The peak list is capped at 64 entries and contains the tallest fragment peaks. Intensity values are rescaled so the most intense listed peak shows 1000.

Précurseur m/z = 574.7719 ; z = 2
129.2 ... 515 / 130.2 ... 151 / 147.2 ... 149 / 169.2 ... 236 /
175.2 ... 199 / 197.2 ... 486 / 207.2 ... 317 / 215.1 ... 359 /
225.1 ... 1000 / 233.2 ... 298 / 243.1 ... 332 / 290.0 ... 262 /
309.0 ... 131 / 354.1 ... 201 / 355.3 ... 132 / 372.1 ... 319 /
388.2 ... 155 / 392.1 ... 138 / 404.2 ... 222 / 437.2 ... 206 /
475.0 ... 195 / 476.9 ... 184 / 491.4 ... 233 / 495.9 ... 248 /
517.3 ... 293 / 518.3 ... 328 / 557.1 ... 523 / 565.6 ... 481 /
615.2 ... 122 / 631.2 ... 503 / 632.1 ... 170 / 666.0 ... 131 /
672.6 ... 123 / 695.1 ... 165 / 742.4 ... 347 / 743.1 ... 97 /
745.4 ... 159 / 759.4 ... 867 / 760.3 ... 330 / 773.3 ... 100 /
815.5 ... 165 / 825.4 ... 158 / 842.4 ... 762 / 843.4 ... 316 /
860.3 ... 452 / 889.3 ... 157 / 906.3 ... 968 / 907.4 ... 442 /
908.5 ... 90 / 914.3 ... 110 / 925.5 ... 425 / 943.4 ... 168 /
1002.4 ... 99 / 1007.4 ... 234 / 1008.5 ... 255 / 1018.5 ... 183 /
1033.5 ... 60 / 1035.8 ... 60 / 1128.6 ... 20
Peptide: (fo)-ITM(ox)QNLNDR
Confidence: 0.30
Other possibilities: IT(fo)M(ox)QNLNDR (confidence 0.30); LT(fo)M(ox)QNLNDR (confidence 0.30)
Neutral mass: 1147.529 Da
Ions assigned, assuming the first: y1 (175.2), y2 (290.0), y3 (404.2), y4 (517.3), y5 (631.2), y6 (759.4), y7 (906.3), y8 (1007.4), b2 (243.1), b4 (518.3), b6 (745.4), b2-H2O (225.1), b3-H2O (372.1), b5-NH3 (615.2), b7-NH3 (842.4), a2 (215.1), precursor-H2O++ (565.6), y5 isotope (632.1), y6 isotope (760.3), b7-NH3 isotope (843.4), y7 isotope (907.4)

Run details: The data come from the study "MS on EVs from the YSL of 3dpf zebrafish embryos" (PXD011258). This sample is of Danio rerio origin. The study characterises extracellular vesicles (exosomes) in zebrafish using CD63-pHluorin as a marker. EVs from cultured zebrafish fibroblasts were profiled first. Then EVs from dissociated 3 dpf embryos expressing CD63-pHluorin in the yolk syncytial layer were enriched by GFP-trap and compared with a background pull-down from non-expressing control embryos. Recorded for this sample: material: extracellular vesicles. Peptides were produced with trypsin as the protease. Fragmentation by HCD; spectra measured on LTQ Orbitrap. The fragment scans are low resolution (about ±0.5 m/z).